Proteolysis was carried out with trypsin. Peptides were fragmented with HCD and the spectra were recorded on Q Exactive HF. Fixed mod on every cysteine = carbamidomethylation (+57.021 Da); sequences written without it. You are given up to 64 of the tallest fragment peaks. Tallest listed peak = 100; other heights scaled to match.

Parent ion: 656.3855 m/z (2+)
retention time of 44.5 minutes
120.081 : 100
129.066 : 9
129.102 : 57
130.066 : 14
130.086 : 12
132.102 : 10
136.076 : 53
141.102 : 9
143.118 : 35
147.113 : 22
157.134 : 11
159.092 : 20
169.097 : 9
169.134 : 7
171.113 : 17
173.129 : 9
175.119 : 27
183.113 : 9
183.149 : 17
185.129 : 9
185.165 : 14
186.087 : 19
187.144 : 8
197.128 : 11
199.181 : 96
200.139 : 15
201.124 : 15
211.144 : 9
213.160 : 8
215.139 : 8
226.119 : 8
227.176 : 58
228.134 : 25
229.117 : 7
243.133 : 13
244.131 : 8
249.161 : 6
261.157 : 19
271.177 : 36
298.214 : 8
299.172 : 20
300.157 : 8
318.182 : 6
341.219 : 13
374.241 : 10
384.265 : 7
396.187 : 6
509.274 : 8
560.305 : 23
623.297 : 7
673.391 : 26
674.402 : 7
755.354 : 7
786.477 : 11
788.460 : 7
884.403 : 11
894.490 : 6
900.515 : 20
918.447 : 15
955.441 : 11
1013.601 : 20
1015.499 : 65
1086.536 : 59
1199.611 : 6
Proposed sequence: AGGILNILGELNK
How sure: 99%
Mods: none; Elemental formula: C58H102N16O18; Share of listed intensity explained: 26%; Cleavages seen: 10 of 12; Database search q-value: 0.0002; Residues the ladder does not order: A1-G2, G9-E10
Fragment matches:
120.081 : 100 unassigned
129.066 : 9 b2
129.102 : 57 y1-H2O
130.066 : 14 unassigned
130.086 : 12 y1-NH3
132.102 : 10 unassigned
136.076 : 53 unassigned
141.102 : 9 unassigned
143.118 : 35 unassigned
147.113 : 22 y1
157.134 : 11 unassigned
159.092 : 20 unassigned
169.097 : 9 unassigned
169.134 : 7 unassigned
171.113 : 17 unassigned
173.129 : 9 unassigned
175.119 : 27 unassigned
183.113 : 9 unassigned
183.149 : 17 unassigned
185.129 : 9 unassigned
185.165 : 14 unassigned
186.087 : 19 b3
187.144 : 8 unassigned
197.128 : 11 unassigned
199.181 : 96 unassigned
200.139 : 15 unassigned
201.124 : 15 unassigned
211.144 : 9 unassigned
213.160 : 8 unassigned
215.139 : 8 unassigned
226.119 : 8 unassigned
227.176 : 58 unassigned
228.134 : 25 unassigned
229.117 : 7 unassigned
243.133 : 13 unassigned
244.131 : 8 y2-NH3
249.161 : 6 unassigned
261.157 : 19 y2
271.177 : 36 a4
298.214 : 8 unassigned
299.172 : 20 b4
300.157 : 8 unassigned
318.182 : 6 unassigned
341.219 : 13 unassigned
374.241 : 10 y3
384.265 : 7 unassigned
396.187 : 6 unassigned
509.274 : 8 b6-NH3
560.305 : 23 y5
623.297 : 7 unassigned
673.391 : 26 y6
674.402 : 7 unassigned
755.354 : 7 unassigned
786.477 : 11 y7
788.460 : 7 unassigned
884.403 : 11 unassigned
894.490 : 6 unassigned
900.515 : 20 y8
918.447 : 15 unassigned
955.441 : 11 unassigned
1013.601 : 20 y9
1015.499 : 65 unassigned
1086.536 : 59 unassigned
1199.611 : 6 unassigned